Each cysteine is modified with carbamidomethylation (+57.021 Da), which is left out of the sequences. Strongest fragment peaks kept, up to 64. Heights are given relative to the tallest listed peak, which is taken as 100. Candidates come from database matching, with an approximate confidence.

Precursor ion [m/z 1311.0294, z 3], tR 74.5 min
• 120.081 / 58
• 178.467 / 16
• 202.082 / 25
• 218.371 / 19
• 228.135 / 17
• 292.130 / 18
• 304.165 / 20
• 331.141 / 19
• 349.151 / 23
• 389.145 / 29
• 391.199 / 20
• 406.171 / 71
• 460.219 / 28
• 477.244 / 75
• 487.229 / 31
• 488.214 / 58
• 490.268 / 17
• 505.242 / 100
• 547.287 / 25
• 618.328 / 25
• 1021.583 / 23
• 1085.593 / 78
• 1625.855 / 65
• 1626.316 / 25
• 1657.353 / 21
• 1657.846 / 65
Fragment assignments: 120.08 F immonium, 202.08 b2+, 228.14 LN internal, 292.13 SFG internal, 304.17 FGV internal, 331.14 b3-H2O+, 349.15 b3+, 389.15 b4-NH3+, 391.20 SFGV internal, 406.17 b4+, 477.24 a5+, 487.23 b5-H2O+, 488.21 b5-NH3+, 490.27 y4+, 505.24 b5+, 547.29 y5+, 618.33 b6+, 1085.59 y10+, 1657.35 y31++, 1657.85 y31++ iso1
Possible peptides:
1. NSFGVIPSTPLAIHTPLM[Oxidation]PNQSIDVSLPLNTLGPVM[Oxidation]K, 0.60
Observed mass: 3930.066 Da

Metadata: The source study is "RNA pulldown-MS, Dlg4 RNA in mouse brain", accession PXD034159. Sampled organism(s): Mus musculus. Sample conditions: material: brain lysate; extract: RNA pulldown eluate (biotin elution). Peptides were produced with trypsin as the protease. What were the spectra measured on? Q Exactive HF.